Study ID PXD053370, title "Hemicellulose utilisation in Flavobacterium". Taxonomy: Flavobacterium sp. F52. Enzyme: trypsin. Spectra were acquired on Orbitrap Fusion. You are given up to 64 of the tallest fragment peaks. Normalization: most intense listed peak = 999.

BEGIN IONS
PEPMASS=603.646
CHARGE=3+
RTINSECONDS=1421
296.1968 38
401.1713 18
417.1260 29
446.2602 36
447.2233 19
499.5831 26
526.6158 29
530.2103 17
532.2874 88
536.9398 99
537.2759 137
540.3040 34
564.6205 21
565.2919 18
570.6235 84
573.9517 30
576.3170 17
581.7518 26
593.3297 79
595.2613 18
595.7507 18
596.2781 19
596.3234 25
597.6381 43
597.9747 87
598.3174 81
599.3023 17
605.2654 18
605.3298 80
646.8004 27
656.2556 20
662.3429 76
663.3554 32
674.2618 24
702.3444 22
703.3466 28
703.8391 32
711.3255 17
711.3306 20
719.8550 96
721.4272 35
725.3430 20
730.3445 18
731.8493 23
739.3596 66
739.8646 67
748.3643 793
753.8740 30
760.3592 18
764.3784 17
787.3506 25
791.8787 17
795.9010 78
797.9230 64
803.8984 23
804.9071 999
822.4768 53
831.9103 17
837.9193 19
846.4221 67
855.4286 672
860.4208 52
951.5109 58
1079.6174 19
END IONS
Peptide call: VTLGDDEKETKFELGK
Posterior probability: 99%
Mods: none; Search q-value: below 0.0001; Measured neutral mass: 1807.916 Da; Residues whose order the peaks leave open: D6-E7, E13-G15
Peaks accounted for: {"446.2602": "y4", "593.3297": "y5", "721.4272": "y6", "822.4768": "y7", "951.5109": "y8", "1079.6174": "y9", "540.3040": "y9++", "662.3429": "y11++", "719.8550": "y12++", "748.3643": "y13++", "804.9071": "y14++", "536.9398": "y14+++", "855.4286": "y15++", "570.6235": "y15+++", "831.9103": "b15++", "596.3234": "y10-NH3++", "711.3306": "y12-NH3++", "739.3596": "y13-H2O++", "739.8646": "y13-NH3++", "795.9010": "y14-H2O++", "846.4221": "y15-H2O++", "296.1968": "b3-H2O", "597.6381": "prec-H2O+++", "597.9747": "prec-NH3+++", "417.1260": "internal GDDE", "447.2233": "internal FELG", "537.2759": "y14+++ M+1"}